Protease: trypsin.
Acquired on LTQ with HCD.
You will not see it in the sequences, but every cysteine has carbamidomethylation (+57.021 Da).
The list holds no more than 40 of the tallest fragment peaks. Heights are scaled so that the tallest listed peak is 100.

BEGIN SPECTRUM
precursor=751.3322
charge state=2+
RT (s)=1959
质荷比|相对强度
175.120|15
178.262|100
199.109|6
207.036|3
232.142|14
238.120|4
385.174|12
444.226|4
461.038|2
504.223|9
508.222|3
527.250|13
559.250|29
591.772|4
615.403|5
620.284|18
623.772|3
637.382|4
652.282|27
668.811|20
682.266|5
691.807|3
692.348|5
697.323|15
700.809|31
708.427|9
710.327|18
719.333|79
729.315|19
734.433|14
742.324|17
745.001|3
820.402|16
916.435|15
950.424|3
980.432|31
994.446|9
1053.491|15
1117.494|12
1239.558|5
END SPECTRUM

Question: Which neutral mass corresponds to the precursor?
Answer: Result 1500.650 Da; calc: (m/z − 1.00728) × 2.

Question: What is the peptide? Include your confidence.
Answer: TPGEHCQAIM[+15.9949]EGR (0.99)

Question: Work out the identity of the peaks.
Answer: y1 = 175.120; b2 = 199.109; y2 = 232.142; b3-H2O = 238.120; b4 = 385.174; y4-CH4SO = 444.226; b5-H2O = 504.223; y4 = 508.222; y9-CH4SO++ = 527.250; y9++ = 559.250; y10-CH4SO++ = 591.772; y11-CH4SO++ = 620.284; y10++ = 623.772; y11++ = 652.282; y12-CH4SO++ = 668.811; b6 = 682.266; y12-H2O++ = 691.807; y6 = 692.348; y12++ = 700.809; parent-CH4SO++ = 719.333; parent-H2O++ = 742.324; y7 = 820.402; y8-CH4SO = 916.435; y8 = 980.432; b9 = 994.446; y9-CH4SO = 1053.491; y9 = 1117.494; y11-CH4SO = 1239.558

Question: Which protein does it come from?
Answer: DNA polymerase III subunit gamma/tau (dnaX, Q2KDY5), residues 94 to 106.

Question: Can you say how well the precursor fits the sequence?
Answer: Since the calculated m/z is 751.3298, the error works out to +3.3 ppm.